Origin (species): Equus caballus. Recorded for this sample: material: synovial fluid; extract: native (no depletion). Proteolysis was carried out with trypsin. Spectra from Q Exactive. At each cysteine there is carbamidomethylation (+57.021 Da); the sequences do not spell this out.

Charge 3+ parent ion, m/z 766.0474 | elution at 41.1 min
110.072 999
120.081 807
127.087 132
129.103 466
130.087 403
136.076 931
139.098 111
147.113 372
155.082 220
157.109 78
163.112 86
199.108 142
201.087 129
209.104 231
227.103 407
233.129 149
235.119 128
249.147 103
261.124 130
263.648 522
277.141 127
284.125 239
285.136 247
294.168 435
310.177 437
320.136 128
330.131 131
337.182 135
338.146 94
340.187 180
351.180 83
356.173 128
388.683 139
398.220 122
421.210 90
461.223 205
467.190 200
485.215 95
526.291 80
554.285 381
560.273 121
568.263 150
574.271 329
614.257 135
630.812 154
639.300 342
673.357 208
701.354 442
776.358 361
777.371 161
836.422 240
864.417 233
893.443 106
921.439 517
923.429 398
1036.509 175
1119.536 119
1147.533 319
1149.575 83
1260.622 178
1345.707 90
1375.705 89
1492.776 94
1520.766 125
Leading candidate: RHPYFYGPELLFHAEEYK, 0.99
Molecular formula: C111H150N26O28
Calculated mass: 2295.1113 Da
Share of listed intensity explained: 89%
Bonds covered: 13 of 17
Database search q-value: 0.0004
Taxon: Equus caballus
Fragment matches:
* 110.072 = Imm-H
* 120.081 = Imm-F
* 127.087 = internal GP-CO
* 129.103 = y1-H2O
* 130.087 = y1-NH3
* 136.076 = Imm-Y
* 147.113 = y1
* 155.082 = internal GP
* 199.108 = internal PE-CO
* 201.087 = internal AE
* 209.104 = internal HA
* 227.103 = internal PE
* 233.129 = internal PY-CO
* 235.119 = internal HP
* 261.124 = internal PY
* 277.141 = b2-NH3
* 284.125 = internal GPE
* 285.136 = internal FH
* 294.168 = b2
* 310.177 = y2
* 320.136 = internal HAE-H2O
* 330.131 = internal AEE
* 338.146 = internal HAE
* 340.187 = internal PEL
* 351.180 = b5(2+)
* 356.173 = internal FHA
* 388.683 = y6(2+)
* 398.220 = internal LFH
* 421.210 = y3-H2O
* 461.223 = b7(2+)
* 467.190 = internal HAEE
* 485.215 = internal FHAE
* 526.291 = a4
* 554.285 = b4
* 568.263 = y4
* 574.271 = b9(2+)
* 630.812 = b10(2+)
* 639.300 = y5
* 673.357 = a5
* 701.354 = b5
* 776.358 = y6
* 836.422 = a6
* 864.417 = b6
* 893.443 = a7
* 921.439 = b7
* 923.429 = y7
* 1036.509 = y8
* 1119.536 = a9
* 1147.533 = b9
* 1260.622 = b10
* 1492.776 = a12
* 1520.766 = b12